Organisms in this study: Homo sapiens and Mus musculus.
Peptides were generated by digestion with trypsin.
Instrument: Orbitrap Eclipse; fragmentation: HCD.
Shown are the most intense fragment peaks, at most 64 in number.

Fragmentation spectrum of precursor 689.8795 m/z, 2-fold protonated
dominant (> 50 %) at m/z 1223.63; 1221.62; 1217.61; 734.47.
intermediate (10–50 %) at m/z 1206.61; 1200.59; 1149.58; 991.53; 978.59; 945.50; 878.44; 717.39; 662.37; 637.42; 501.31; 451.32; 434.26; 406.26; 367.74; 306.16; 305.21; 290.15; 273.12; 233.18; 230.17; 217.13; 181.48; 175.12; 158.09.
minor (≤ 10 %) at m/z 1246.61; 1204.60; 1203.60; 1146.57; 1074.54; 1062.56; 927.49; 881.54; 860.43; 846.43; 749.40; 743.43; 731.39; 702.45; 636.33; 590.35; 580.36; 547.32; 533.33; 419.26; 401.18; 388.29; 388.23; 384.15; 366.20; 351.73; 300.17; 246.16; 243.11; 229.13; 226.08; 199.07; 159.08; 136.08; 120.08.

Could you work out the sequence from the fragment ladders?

The precursor m/z of 689.8795 at charge 2+ translates to a neutral mass of 1377.744 Da.

y series | from C-terminus | start H2O + H+ (19.018):
y1 175.12: +156.10 = R
y2 246.16: +71.04 = A
y4 388.23: +142.07 = maybe A + A
y5 501.31: +113.08 = L/I
y7 717.39: +216.08 = a gap that could be D + T, or E + S
y8 846.43: +129.04 = E
y9 945.50: +99.07 = V
What remains between the final y ion and the whole peptide (MH+)? 433.25 = E with the terminal +304.21

Beginning at a proton (1.007), read the b ions from the N-terminus:
b1 434.26: +433.25 = E with the terminal +304.21
b2 533.33: +99.07 = V
b3 662.37: +129.04 = E
b4 749.40: +87.03 = S
b5 878.44: +129.04 = E
b6 991.53: +113.09 = L/I
b7 1062.56: +71.03 = A
Remainder from the last b ion to MH+ minus water: 298.18 = a gap, left open

The complement of y 246.16 lies 71.04 from b 1062.56: A

The match is [TMTpro]-EVESELAAAR (calculated mass 1377.742 Da). Telling L from I takes more than these masses.

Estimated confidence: 0.99
Peak assignments:
y_1+: 175.12
y_2+: 246.16
y_4+: 388.23
y_5+: 501.31
y_7+: 717.39
y_8+: 846.43
y_9+: 945.50
b_1+: 434.26
b_2+: 533.33
b_3+: 662.37
b_4+: 749.40
b_5+: 878.44
b_6+: 991.53
b_7+: 1062.56
y_1-NH3+: 158.09
y_2-NH3+: 229.13
y_3-NH3+: 300.17
y_9-H2O+: 927.49
b_4-H2O+: 731.39
b_5-H2O+: 860.43
a_1+: 406.26
whole tag: 305.21